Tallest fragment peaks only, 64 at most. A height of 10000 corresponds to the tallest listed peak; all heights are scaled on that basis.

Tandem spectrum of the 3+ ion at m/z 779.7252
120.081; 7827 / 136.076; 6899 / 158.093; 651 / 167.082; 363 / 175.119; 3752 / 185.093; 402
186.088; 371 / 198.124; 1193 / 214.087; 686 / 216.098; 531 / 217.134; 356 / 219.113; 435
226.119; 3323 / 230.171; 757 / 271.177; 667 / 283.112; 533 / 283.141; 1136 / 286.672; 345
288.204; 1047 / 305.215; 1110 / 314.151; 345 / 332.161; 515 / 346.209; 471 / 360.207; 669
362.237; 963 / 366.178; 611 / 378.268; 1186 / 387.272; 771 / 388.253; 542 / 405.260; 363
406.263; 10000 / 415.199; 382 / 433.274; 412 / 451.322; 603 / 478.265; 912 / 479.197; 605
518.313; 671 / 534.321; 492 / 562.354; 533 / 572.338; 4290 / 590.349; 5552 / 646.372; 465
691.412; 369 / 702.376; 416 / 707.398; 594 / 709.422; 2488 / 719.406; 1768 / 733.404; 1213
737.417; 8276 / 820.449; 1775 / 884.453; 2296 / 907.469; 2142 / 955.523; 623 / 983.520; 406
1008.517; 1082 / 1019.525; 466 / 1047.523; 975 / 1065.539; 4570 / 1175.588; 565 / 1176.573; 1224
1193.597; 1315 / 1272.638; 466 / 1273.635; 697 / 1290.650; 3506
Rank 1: [TMTpro]-TPSFM[Oxidation]YPQGTSSSQMVLR, probability 99%
PTMs: a TMTpro tag on the N-terminus and oxidation on M5 | Calculated monoisotopic mass: 2336.1465 Da | Error: +3.1 ppm | Explained intensity: 89% | Bonds covered: 15 of 17 | Taxon: Rattus norvegicus | Observed mass: 2336.154 Da | Stretches of unproven order: P2-S3
Peak labels:
406.263 b1
737.417 b4
120.081 F immonium
136.076 Y immonium
590.349 b3
1065.539 y10
572.338 b3-H2O
175.119 y1
1290.650 y12
226.119 int(PQ)
709.422 a4
884.453 b5
907.469 y8
820.449 b5-CH4SO
719.406 b4-H2O
1193.597 y11
1176.573 y11-NH3
733.404 y6
198.124 int(PQ-CO)
378.268 a1
283.141 int(PQG)
305.215 whole tag
1008.517 y9
288.204 y2
1047.523 b6
387.272 y3
1273.635 y12-NH3
518.313 y4
271.177 y2-NH3
158.093 y1-NH3
479.197 int(PSFM[Oxidation])
1175.588 y11-H2O
562.354 a3
216.098 int(SQ)
332.161 int(PSF)
1272.638 b8
1019.525 a6
646.372 y5
983.520 b6-CH4SO
185.093 int(PS)
186.088 int(QG)
167.082 int(PS-H2O)
314.151 int(PSF-H2O)

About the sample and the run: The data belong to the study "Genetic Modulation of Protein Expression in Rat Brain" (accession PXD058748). The sample under study is from Rattus norvegicus. Experimental condition: material: whole brain. Enzyme used for proteolysis: trypsin. Fragment spectra were generated by HCD and measured on Orbitrap Fusion.